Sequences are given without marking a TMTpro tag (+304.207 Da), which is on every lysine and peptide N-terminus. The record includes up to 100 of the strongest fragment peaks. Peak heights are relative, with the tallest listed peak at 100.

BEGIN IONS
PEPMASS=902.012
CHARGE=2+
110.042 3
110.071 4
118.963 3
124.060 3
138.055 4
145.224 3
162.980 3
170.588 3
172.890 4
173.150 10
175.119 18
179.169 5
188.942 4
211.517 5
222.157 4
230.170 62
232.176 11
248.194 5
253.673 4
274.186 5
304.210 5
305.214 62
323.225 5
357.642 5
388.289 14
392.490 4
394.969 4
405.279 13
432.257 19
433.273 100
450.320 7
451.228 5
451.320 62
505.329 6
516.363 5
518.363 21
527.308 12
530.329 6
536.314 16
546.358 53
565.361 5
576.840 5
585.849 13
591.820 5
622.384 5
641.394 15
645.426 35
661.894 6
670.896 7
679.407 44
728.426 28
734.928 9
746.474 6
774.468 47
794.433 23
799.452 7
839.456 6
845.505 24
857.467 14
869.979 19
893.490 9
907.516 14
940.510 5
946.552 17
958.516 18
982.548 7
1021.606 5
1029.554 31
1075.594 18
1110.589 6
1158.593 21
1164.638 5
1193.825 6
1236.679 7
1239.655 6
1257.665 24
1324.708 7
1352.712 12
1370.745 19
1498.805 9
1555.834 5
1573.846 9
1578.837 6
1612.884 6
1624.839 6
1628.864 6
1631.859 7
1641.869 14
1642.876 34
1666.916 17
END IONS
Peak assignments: 451.32 is y1; 641.39 is y2; 728.43 is y3; 857.47 is y4; 958.52 is y5; 1029.55 is y6; 1158.59 is y7; 1257.67 is y8; 1370.75 is y9; 433.27 is b1; 546.36 is b2; 645.43 is b3; 774.47 is b4; 845.51 is b5; 946.55 is b6; 1075.59 is b7; 1352.71 is b9; 839.46 is y4-H2O; 940.51 is y5-H2O; 1239.66 is y8-H2O; 405.28 is a1; 518.36 is a2; 746.47 is a4; 1324.71 is a9; 893.49 is parent-NH3++; 305.21 is whole tag
Proposed peptide: QIVEATESW[+3.9949]K
Estimated confidence: strong, 90%
PTMs: oxidation to kynurenine on W9; Elemental formula: C68[13C]14H133N15[15N]4O25; Intensity explained: 53%; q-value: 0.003; Protein: Intercellular adhesion molecule 2 (Icam2, P35330); Position in protein: 34-43; Neutral mass: 1802.009 Da; Order not fixed by the main ion series: none

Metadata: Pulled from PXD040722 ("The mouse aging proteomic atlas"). Organism: Mus musculus. Sample conditions: strain: C57BL/6J; genotype: wild type; mixed in run: ages 6, 15, 24 and 30 months. Proteins were proteolysed with trypsin. Data were collected on Orbitrap Fusion Lumos.